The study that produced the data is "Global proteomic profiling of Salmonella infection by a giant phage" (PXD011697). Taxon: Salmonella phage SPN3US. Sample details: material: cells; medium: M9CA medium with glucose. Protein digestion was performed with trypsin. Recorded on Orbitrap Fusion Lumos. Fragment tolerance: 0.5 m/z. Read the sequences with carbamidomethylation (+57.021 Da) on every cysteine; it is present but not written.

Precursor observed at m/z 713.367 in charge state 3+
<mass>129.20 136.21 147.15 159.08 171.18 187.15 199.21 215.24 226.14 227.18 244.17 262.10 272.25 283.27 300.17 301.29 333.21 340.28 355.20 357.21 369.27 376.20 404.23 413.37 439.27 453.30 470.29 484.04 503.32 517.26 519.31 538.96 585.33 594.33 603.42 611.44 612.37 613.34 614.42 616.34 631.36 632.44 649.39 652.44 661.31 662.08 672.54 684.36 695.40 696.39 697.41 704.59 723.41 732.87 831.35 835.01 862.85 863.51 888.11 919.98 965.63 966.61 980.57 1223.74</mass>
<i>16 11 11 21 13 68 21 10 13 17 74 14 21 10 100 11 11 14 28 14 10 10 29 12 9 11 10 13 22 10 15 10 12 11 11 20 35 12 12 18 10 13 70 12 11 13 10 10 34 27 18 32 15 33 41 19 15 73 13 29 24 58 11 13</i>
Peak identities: y1 +K = 147.15, y2 +P = 244.17, y6 = 612.37, y9 +PEK = 966.61, y9(2+) = 484.04, y11 +EQ = 1223.74, y12(2+) +V = 662.08, y14(2+) +AA = 732.87, y16(2+) +GM[+15.9949] = 835.01, y17(2+) +G = 863.51, y18(2+) +L = 919.98, b2 +GE = 187.15, b3 +I = 300.17, b4 +L = 413.37, b5 +G = 470.29, y2-H2O = 226.14, y2-NH3 = 227.18, y3-H2O = 355.20, y6-H2O = 594.33, y7-NH3 = 723.41, y10-H2O(2+) = 538.96, a2 = 159.08, a3 = 272.25, y6+i = 613.34
Top candidate: GEILGGM[+15.9949]AAVEQPEKPAAQ[+0.9840]PK - high, 85%; or GEILGGM[+15.9949]AAVEQ[+0.9840]PEKPAAQPK - very low, 5%
Mods: oxidation on M7 and deamidation on Q19
Molecular formula: C92H152N24O32S
Monoisotopic mass: 2137.0725 Da
Intensity explained: 51%
Bond coverage: 11 of 20
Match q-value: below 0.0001
Residues the ladder does not order: G1-E2, G6-M7, E11-Q12, P13-K15, P16-Q19